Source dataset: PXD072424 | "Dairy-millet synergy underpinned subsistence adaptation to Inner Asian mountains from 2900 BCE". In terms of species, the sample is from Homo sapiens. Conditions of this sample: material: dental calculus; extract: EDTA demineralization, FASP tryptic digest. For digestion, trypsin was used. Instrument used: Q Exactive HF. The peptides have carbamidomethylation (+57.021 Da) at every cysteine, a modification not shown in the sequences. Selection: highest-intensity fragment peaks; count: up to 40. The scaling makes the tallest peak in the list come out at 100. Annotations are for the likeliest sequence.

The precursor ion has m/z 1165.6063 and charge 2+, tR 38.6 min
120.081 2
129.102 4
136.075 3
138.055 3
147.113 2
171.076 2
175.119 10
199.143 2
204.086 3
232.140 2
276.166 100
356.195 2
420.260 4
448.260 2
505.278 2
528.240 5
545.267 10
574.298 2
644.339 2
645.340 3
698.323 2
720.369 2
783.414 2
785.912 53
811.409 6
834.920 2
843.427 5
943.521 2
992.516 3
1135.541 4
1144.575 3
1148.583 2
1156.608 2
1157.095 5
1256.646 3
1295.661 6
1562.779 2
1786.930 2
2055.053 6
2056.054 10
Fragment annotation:
ion	m/z
y1	175.119
y2	276.166
y5	545.267
y6	644.339
y9	943.521
y12	1256.646
y15^2	785.912
y16^2	843.427
b2	199.143
b20	2055.053
y5-17	528.240
prec-17^2	1157.095
imm. Y	136.075
b20 M+1	2056.054
Candidates:
- VVYSPVDGTRPSESIVVPGN[+0.9840]TR, high, 90%
Precursor error: +2.9 ppm
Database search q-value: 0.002
Protein's organism: Homo sapiens
Measured neutral mass: 2329.198 Da